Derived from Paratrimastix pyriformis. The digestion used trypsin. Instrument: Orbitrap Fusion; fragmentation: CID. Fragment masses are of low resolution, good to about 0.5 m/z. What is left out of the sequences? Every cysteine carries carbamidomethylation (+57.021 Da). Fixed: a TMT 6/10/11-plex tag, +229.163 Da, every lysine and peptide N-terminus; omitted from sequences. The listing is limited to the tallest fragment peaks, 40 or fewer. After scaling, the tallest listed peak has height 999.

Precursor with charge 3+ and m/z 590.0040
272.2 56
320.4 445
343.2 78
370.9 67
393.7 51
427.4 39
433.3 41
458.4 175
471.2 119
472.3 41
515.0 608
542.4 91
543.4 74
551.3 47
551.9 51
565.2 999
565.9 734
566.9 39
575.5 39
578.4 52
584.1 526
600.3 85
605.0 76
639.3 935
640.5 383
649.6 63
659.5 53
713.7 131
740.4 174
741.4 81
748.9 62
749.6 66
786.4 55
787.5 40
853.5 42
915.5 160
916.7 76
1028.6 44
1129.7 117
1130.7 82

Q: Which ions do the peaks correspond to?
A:
272.2,y2+
320.4,y7++
343.2,y3+
370.9,y8++
427.4,y9++
458.4,b6++
471.2,y5+
472.3,y5+ iso1
515.0,b7++
542.4,y6+
565.2,b8++
584.1,precursor-H2O+++
600.3,b4+
605.0,b9-H2O++
639.3,y7+
640.5,y7+ iso1
649.6,b10++
713.7,b12++
740.4,y8+
741.4,y8+ iso1
748.9,b13++
786.4,b5+
853.5,y9+
915.5,b6+
916.7,b6+ iso1
1028.6,b7+
1129.7,b8+
1130.7,b8+ iso1

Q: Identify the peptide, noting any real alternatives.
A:
  SVALWELTPAGAAPR, 99%

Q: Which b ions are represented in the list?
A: b4, b5, b6, b7, b8, b10, b12 and b13.

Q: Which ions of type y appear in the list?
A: y2, y3, y5, y6, y7, y8 and y9.

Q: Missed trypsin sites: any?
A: None present.

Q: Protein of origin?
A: Uncharacterized protein (PAPYR_9237, A0ABQ8U8W0), residues 184 to 198.